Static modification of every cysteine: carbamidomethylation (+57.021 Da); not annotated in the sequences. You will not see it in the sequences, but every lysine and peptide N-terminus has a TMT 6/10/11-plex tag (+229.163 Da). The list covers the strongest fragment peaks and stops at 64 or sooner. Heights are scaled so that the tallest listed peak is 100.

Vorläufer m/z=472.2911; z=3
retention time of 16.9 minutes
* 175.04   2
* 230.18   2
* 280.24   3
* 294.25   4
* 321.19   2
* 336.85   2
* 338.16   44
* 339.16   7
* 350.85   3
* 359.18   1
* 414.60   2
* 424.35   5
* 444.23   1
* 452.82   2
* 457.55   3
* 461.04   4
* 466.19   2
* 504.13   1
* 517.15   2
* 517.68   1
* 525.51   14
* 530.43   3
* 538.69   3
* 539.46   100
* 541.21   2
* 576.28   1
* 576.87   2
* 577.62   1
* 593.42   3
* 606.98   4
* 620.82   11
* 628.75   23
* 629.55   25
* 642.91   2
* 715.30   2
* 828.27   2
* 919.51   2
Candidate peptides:
1. KIFTEYR | 0.98
Mods: only the fixed ones
Formula: C61[13C]8H109N13[15N]2O16
Precursor error: +9.1 ppm
Backbone bonds with an ion: 5 of 6
Organism: Escherichia coli
Precursor neutral mass: 1413.851 Da
Residues the ladder does not order: T4-E5
Fragment ions:
- 539.46: b5^2
- 338.16: y2
- 620.82: b6^2
- 424.35: b3^2
- 294.25: b1^2
- 530.43: b5-H2O^2
- 350.85: b2^2
- 715.30: y5

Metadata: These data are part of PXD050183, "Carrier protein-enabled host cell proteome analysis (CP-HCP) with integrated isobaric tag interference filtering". The sample analysed here came from Escherichia coli. Conditions of this sample: strain: DH5-alpha; material: cell lysate digest; medium: LB broth. The digestion used trypsin. The instrument in this experiment was Orbitrap Fusion; ions were fragmented by CID. Fragments were measured at unit resolution, so match them within 0.5 m/z.